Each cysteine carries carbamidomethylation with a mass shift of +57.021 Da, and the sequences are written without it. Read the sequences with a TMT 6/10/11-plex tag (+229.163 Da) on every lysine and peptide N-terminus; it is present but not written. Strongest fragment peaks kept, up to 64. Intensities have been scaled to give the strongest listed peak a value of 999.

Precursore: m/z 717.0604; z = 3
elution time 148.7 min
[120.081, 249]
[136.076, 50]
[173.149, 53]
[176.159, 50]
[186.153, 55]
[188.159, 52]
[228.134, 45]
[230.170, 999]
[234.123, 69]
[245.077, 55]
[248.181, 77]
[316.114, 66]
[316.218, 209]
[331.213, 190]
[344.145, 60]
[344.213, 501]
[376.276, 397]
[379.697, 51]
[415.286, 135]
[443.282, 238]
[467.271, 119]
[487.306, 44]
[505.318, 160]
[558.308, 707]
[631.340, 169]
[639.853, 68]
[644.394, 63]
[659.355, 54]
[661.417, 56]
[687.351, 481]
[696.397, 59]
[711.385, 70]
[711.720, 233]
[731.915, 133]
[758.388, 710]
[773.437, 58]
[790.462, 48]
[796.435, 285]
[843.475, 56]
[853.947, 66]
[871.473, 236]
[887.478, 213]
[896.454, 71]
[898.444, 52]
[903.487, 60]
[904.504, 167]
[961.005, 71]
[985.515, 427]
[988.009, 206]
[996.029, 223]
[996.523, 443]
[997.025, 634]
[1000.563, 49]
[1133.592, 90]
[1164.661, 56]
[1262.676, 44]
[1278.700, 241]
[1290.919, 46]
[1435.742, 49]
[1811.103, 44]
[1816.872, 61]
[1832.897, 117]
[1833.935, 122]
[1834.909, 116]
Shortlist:
#1 NVDEAINFINEREK, probability 99%
Formula: C88[13C]8H155N23[15N]2O30 | Calculated monoisotopic mass: 2148.1581 Da | Intensity explained: 71% | Cleavages seen: 12 of 13 | From protein: Aldehyde dehydrogenase family 3 member A2 (ALDH3A2, P51648) | Location: 344-357 | Observed mass: 2148.159 Da | Residues the ladder does not order: F8-I9
Ions assigned: y1 (376.276) | y2 (505.318) | y3 (661.417) | y3++ (331.213) | y4 (790.462) | y5 (904.504) | y7 (1164.661) | y8 (1278.700) | y8++ (639.853) | y9++ (696.397) | y10++ (731.915) | y11++ (796.435) | y12++ (853.947) | y13++ (903.487) | b1 (344.213) | b2 (443.282) | b3 (558.308) | b4 (687.351) | b5 (758.388) | b6 (871.473) | b7 (985.515) | y2-H2O (487.306) | y3-NH3 (644.394) | y4-NH3 (773.437) | y5-NH3 (887.478) | y6-NH3 (1000.563) | y8-NH3++ (631.340) | a1 (316.218) | a2 (415.286) | a4 (659.355) | a6 (843.475) | parent-NH3+++ (711.385) | int(IN) (228.134) | int(DE) (245.077) | int(DEA) (316.114) | int(VDE) (344.145) | immonium F (120.081) | cleaved tag (230.170)

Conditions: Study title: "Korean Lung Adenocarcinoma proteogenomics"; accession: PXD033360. The sample is from Homo sapiens. Sample details: material: lung tissue; clinical group: never-smoker lung adenocarcinoma without EGFR or ALK alteration; extract: tryptic peptides, high-pH reversed-phase fraction, global proteome; fraction: 11. Protease: trypsin. Instrument used: Q Exactive. Fragmentation used: HCD.